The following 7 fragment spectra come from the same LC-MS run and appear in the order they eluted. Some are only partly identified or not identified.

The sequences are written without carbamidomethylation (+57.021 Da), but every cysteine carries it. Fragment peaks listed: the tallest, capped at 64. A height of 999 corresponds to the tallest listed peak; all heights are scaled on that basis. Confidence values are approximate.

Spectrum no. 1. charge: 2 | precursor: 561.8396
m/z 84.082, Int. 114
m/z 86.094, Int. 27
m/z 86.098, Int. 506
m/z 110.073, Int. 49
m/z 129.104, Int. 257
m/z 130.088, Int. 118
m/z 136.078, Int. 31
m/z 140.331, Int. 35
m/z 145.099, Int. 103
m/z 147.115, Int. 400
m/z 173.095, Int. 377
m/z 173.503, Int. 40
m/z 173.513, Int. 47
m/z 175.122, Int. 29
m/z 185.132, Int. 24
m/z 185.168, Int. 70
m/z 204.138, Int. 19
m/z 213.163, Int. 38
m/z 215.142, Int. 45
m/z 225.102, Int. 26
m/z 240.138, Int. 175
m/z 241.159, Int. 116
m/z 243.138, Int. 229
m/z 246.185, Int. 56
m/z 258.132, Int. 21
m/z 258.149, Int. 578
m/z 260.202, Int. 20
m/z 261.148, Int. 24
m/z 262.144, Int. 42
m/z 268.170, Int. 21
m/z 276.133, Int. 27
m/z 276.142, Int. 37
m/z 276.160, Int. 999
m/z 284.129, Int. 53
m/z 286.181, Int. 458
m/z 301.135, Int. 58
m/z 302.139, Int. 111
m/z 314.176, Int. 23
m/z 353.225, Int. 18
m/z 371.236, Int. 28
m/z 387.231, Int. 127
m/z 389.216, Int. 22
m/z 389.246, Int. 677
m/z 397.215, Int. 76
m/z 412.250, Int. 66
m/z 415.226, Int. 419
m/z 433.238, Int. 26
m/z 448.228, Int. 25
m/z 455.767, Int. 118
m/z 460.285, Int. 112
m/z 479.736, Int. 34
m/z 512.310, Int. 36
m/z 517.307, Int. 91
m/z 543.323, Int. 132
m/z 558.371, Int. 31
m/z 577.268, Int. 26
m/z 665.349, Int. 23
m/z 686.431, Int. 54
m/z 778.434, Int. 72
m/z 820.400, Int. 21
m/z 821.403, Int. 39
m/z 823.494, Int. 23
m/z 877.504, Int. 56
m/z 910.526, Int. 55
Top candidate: VLSHQAAAVVK [almost certain]
Ions assigned: immonium K-NH3 at 84.08 | immonium L/I at 86.10 | immonium H at 110.07 | y1-H2O at 129.10 | y1-NH3 at 130.09 | y1 at 147.12 | a2 at 185.17 | b2 at 213.16 | y2 at 246.19 | y8++ at 412.25 | y9++ at 455.77 | y10++ at 512.31 | y6 at 558.37 | y7 at 686.43 | b8 at 778.43 | y8 at 823.49 | b9 at 877.50 | y9 at 910.53

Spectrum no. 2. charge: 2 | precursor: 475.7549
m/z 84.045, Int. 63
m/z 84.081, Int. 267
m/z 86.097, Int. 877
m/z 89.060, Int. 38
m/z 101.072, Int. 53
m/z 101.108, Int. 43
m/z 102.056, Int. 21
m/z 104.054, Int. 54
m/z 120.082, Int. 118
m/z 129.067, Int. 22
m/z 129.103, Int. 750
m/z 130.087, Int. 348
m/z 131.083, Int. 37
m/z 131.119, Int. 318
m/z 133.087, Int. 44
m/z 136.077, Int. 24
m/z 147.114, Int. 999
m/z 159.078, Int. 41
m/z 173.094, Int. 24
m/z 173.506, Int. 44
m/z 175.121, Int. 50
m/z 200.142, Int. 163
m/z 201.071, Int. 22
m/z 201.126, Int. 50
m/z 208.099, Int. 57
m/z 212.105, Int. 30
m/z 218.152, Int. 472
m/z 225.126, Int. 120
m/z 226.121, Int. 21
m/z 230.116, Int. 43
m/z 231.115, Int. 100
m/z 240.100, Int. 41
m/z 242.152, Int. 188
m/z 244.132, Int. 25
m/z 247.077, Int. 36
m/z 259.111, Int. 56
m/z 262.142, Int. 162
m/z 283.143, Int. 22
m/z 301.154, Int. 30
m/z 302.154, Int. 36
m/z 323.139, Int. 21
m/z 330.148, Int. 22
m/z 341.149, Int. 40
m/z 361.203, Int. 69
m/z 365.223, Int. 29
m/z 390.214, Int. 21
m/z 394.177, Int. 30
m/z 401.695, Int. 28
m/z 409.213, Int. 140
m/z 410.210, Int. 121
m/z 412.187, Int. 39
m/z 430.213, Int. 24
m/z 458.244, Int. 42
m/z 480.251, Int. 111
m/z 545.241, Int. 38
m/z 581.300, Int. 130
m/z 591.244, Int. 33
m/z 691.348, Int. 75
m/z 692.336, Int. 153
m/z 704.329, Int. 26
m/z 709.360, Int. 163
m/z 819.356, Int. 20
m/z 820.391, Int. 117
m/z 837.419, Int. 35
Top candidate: LQQTAFDK [almost certain]
Ions assigned: immonium Q-NH3 at 84.05 | immonium K-NH3 at 84.08 | immonium L/I at 86.10 | immonium Q at 101.07 | immonium K at 101.11 | immonium F at 120.08 | y1-H2O at 129.10 | y1-NH3 at 130.09 | y1 at 147.11 | TA internal at 173.09 | QT-H2O internal at 212.11 | b2-NH3 at 225.13 | QT internal at 230.12 | b2 at 242.15 | y2-H2O at 244.13 | y2 at 262.14 | QTA-H2O internal at 283.14 | QTA internal at 301.15 | y3 at 409.21 | y7-H2O++ at 410.21 | y4 at 480.25 | y5 at 581.30 | y6-H2O at 691.35 | y6-NH3 at 692.34 | y6 at 709.36 | y7-NH3 at 820.39 | y7 at 837.42

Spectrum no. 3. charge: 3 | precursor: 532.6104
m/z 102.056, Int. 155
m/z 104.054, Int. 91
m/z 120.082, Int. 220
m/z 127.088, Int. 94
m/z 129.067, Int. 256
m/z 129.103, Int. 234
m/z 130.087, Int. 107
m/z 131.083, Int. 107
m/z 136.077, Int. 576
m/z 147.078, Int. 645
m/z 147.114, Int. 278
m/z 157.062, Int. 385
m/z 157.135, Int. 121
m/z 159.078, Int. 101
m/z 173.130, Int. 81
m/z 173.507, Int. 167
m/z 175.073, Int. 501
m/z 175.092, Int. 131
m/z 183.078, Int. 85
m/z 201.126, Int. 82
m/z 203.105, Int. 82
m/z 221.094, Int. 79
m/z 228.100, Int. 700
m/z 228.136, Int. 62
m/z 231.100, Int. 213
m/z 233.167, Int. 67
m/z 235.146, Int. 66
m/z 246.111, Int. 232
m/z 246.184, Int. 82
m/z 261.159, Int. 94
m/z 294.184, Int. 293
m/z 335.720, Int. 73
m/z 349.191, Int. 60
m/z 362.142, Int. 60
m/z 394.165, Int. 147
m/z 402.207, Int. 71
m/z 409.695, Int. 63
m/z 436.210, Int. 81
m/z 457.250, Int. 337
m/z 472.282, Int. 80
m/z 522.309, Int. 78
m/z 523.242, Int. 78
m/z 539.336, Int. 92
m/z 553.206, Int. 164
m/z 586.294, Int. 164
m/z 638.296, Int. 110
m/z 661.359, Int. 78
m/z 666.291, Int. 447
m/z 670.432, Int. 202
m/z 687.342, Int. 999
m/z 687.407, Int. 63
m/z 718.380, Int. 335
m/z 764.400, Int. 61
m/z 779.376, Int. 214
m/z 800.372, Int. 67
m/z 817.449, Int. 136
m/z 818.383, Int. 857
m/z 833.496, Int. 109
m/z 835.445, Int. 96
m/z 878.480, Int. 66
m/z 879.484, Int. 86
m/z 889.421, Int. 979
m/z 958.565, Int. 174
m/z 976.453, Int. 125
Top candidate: DHGEGGIIVGSALENK [highly likely]
Ions assigned: immonium E at 102.06 | y1-H2O at 129.10 | y1-NH3 at 130.09 | y2++ at 131.08 | y1 at 147.11 | y2 at 261.16 | y10++ at 522.31 | b6 at 553.21 | a7 at 638.30 | y6 at 661.36 | b7 at 666.29 | y7 at 718.38 | b8 at 779.38 | y8 at 817.45

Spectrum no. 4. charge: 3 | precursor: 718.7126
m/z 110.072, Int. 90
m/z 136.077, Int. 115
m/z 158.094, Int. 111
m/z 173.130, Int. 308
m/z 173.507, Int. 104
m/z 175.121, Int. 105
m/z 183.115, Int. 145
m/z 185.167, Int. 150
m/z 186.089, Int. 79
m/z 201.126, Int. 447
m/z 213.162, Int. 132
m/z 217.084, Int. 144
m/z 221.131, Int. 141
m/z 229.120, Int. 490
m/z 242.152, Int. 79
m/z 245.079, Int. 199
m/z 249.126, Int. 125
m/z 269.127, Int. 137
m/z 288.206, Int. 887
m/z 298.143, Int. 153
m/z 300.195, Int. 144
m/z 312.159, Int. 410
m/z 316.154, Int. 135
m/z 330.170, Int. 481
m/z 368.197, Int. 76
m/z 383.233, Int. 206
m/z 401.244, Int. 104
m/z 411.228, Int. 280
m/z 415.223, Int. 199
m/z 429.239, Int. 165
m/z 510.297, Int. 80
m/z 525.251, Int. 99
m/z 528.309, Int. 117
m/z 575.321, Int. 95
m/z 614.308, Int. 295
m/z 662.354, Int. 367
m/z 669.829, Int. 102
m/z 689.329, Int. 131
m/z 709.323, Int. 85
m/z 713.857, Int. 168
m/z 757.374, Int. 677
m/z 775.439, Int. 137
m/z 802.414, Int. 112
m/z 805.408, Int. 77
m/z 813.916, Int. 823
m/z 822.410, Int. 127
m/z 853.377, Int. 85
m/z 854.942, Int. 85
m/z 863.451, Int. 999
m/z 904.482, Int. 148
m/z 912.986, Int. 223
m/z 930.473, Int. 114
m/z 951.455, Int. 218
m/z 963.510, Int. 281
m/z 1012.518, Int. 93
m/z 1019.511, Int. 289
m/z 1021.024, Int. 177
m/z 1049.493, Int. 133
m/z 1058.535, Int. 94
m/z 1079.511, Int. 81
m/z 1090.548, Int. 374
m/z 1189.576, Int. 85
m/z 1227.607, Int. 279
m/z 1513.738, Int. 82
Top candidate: IDTVVISAQHADEISTADLR [almost certain]
Ions assigned: immonium H at 110.07 | y1-NH3 at 158.09 | y1 at 175.12 | VI-CO internal at 185.17 | a2 at 201.13 | VI internal at 213.16 | DT internal at 217.08 | b2 at 229.12 | DE internal at 245.08 | y2 at 288.21 | DTV-H2O internal at 298.14 | TVV internal at 300.20 | b3-H2O at 312.16 | DTV internal at 316.15 | b3 at 330.17 | a4 at 401.24 | b4-H2O at 411.23 | DTVV internal at 415.22 | b4 at 429.24 | b5-H2O at 510.30 | b5 at 528.31 | y5 at 575.32 | y11++ at 614.31 | y6 at 662.35 | y12-NH3++ at 669.83 | y13++ at 713.86 | y14++ at 757.37 | y7 at 775.44 | y15-NH3++ at 805.41 | y15++ at 813.92 | y16-NH3++ at 854.94 | y16++ at 863.45 | y8 at 904.48 | y17++ at 912.99 | y18++ at 963.51 | y19-NH3++ at 1012.52 | y9 at 1019.51 | y19++ at 1021.02 | y10 at 1090.55 | y11 at 1227.61 | y14 at 1513.74
Probably mixed in: TFMQQLQEAGER (2+), giving b2 at 249.13 | y6 at 689.33 | y7 at 802.41 | y8 at 930.47 | y9 at 1058.54 | y10 at 1189.58

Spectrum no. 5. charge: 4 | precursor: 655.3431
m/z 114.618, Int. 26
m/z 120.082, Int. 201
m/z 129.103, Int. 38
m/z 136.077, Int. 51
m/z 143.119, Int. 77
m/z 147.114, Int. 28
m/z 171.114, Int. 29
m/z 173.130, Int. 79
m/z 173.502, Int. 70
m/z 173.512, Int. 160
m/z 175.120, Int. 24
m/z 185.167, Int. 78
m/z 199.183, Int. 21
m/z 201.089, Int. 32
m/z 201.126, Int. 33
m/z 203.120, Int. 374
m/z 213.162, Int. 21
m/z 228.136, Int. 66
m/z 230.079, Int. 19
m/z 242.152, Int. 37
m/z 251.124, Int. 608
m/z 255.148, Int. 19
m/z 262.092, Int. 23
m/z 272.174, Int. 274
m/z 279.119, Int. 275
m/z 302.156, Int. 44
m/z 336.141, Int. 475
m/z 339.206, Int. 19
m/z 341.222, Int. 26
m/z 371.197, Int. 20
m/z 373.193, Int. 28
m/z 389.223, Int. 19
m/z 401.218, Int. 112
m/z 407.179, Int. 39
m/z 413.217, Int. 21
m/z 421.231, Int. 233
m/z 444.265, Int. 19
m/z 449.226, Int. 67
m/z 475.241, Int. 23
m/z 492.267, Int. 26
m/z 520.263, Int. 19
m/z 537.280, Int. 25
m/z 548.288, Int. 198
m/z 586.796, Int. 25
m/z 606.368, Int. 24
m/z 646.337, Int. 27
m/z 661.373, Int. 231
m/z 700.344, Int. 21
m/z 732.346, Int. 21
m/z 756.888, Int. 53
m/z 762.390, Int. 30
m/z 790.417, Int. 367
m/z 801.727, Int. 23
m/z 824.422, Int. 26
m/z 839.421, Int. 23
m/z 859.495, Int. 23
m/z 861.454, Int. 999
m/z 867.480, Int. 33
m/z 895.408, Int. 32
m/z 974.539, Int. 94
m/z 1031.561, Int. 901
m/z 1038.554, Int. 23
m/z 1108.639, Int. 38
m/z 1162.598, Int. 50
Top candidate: AGANVIVAGTSVFTAADPHDVISFMK [about even]
Ions assigned: immonium F at 120.08 | y1-H2O at 129.10 | y1 at 147.11 | b5 at 413.22 | y9++ at 537.28 | y7 at 839.42 | b24-NH3++ at 1162.60

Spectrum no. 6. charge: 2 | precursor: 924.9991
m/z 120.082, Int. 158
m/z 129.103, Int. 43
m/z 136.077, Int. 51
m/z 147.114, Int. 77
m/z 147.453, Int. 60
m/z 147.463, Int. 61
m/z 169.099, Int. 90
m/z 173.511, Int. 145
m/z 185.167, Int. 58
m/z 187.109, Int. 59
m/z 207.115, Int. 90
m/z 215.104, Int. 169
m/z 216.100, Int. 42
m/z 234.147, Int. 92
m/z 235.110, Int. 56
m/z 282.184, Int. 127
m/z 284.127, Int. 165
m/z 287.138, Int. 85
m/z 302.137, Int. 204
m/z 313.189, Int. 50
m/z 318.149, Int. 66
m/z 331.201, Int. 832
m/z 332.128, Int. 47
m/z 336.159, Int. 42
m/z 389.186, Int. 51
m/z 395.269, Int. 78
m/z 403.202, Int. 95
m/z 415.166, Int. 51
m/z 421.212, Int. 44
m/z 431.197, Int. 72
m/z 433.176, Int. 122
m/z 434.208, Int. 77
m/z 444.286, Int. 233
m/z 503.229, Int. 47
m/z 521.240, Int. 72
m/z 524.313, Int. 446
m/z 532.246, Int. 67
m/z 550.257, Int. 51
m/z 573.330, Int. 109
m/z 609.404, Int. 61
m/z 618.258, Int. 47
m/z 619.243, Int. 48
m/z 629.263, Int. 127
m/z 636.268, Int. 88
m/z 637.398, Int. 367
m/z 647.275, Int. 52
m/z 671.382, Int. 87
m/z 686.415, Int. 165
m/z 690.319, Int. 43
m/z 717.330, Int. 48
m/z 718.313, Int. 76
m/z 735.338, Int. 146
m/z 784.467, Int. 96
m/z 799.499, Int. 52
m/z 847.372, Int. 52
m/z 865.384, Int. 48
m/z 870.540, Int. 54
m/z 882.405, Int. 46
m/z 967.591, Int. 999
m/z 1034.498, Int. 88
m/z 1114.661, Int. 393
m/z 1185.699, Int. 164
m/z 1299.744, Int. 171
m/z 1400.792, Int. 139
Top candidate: VDSFTNAFPAILEIPSK [almost certain]
Ions assigned: immonium F at 120.08 | y1-H2O at 129.10 | y1 at 147.11 | PA internal at 169.10 | a2 at 187.11 | SF-CO internal at 207.12 | b2 at 215.10 | TN internal at 216.10 | y2 at 234.15 | SF internal at 235.11 | PAI internal at 282.18 | b3-H2O at 284.13 | TNA internal at 287.14 | b3 at 302.14 | y3-H2O at 313.19 | SFT-H2O internal at 318.15 | y3 at 331.20 | SFT internal at 336.16 | PAIL internal at 395.27 | b4-H2O at 431.20 | FTNA internal at 434.21 | y4 at 444.29 | PAILE internal at 524.31 | b5-H2O at 532.25 | b5 at 550.26 | y5 at 573.33 | PAILEI internal at 637.40 | b6-NH3 at 647.28 | y6 at 686.42 | b7-H2O at 717.33 | b7-NH3 at 718.31 | b7 at 735.34 | y7 at 799.50 | b8-NH3 at 865.38 | y8 at 870.54 | b8 at 882.41 | y9 at 967.59 | y10 at 1114.66 | y11 at 1185.70 | y12 at 1299.74 | y13 at 1400.79

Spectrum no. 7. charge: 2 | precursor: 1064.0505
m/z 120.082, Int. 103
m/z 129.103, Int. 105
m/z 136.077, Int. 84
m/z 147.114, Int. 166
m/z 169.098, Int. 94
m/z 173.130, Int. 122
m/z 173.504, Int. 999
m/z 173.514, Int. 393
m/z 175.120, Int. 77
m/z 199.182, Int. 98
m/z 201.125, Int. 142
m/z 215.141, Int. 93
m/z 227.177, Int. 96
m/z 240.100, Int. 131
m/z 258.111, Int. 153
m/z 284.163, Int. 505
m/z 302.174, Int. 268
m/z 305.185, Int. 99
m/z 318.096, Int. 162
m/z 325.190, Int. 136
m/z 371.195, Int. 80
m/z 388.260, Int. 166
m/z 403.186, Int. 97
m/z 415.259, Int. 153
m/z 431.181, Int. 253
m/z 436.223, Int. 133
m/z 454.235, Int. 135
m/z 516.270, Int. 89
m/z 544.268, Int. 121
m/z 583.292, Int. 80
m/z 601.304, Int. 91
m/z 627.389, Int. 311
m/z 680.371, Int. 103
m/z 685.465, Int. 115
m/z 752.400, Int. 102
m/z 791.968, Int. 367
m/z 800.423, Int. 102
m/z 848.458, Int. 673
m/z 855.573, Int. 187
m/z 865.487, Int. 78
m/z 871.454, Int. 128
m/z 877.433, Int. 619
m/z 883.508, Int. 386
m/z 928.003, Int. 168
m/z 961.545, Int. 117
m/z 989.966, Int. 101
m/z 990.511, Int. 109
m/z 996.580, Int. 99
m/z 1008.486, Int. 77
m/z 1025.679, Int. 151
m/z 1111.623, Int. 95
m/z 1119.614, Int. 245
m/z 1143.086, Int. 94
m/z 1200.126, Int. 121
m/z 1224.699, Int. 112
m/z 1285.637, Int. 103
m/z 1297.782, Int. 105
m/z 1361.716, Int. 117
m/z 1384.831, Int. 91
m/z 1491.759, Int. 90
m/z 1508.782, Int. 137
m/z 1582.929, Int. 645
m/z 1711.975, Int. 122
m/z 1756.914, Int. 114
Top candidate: EQITFFNQGTLPAFDLTGK [almost certain]
Ions assigned: immonium F at 120.08 | y1-H2O at 129.10 | y1 at 147.11 | b2-H2O at 240.10 | b2 at 258.11 | y3 at 305.19 | b3 at 371.20 | b4-H2O at 454.24 | y5-NH3 at 516.27 | b5-H2O at 601.30 | y6 at 680.37 | y8 at 848.46 | y9 at 961.55 | b8 at 1008.49 | y11 at 1119.61 | y13 at 1361.72 | y14-NH3 at 1491.76 | y14 at 1508.78 | y16 at 1756.91

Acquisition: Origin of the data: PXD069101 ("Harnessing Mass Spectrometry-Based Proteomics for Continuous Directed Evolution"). The sample was prepared from Saccharomyces cerevisiae. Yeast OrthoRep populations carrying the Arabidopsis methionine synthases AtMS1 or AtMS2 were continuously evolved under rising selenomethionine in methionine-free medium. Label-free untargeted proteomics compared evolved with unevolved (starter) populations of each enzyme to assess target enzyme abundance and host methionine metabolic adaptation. The peptides result from digestion with trypsin. Ion dissociation was performed by HCD.